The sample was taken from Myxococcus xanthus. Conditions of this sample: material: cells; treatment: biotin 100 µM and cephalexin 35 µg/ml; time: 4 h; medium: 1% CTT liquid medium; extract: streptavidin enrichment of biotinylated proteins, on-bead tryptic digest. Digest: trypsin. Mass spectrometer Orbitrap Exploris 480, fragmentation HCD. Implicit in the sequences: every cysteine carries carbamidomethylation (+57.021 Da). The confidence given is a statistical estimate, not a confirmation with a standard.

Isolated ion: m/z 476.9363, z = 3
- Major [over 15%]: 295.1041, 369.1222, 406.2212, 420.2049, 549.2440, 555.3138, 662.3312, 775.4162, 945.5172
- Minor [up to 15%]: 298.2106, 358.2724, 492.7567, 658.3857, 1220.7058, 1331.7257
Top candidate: GELALAVIIENMR
Certainty: 99%
Runners-up: none found
Monoisotopic mass: 1427.7806 Da
Explained intensity: 71%
Precursor neutral mass: 1427.787 Da
Matched peaks: 420.2049: y3, 549.2440: y4, 662.3312: y5, 775.4162: y6, 945.5172: y8, 555.3138: b6, 298.2106: int LAL